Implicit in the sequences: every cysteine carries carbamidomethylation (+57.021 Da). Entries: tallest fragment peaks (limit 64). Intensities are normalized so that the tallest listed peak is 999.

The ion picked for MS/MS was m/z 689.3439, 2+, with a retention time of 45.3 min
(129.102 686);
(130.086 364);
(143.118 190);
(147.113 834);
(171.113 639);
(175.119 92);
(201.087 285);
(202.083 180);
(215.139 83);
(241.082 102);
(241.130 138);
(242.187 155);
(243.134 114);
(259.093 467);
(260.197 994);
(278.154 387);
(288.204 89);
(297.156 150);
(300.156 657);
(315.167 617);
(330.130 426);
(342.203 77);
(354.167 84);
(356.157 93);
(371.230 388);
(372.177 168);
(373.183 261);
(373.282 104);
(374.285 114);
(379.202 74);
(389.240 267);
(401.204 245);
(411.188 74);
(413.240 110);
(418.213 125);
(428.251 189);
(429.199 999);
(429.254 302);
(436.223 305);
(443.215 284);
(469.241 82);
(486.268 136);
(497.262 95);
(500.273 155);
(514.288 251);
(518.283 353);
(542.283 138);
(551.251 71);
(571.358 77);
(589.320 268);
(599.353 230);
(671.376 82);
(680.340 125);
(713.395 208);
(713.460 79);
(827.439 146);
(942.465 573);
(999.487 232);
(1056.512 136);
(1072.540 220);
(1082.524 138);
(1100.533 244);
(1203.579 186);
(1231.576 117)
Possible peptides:
#1 TRDILNNDGTMK [99%]
Mass error: +1.0 ppm
Share of listed intensity explained: 38%
Bond coverage: 9 of 11
Measured neutral mass: 1376.673 Da
Marked peaks: 147.113 is y1, 278.154 is y2, 379.202 is y3, 436.223 is y4, 551.251 is y5, 373.183 is b3, 486.268 is b4, 599.353 is b5, 713.395 is b6, 827.439 is b7, 942.465 is b8, 999.487 is b9, 1100.533 is b10, 1231.576 is b11, 129.102 is y1-H2O, 130.086 is y1-NH3, 418.213 is y4-H2O, 241.130 is b2-NH3, 356.157 is b3-NH3, 469.241 is b4-NH3, 1082.524 is b10-H2O, 571.358 is a5, 1072.540 is a10, 1203.579 is a11, 680.340 is parent-H2O++, 342.203 is DIL internal

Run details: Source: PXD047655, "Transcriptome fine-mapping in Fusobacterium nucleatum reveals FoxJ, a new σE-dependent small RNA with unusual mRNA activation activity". The sample was obtained from Fusobacterium nucleatum subsp. nucleatum ATCC 23726. Sample conditions: strain: ATCC 23726; material: cells; genome: NZ_CP028109.1. Proteins were digested with trypsin. Fragmentation was carried out by HCD, with Orbitrap Fusion as the instrument.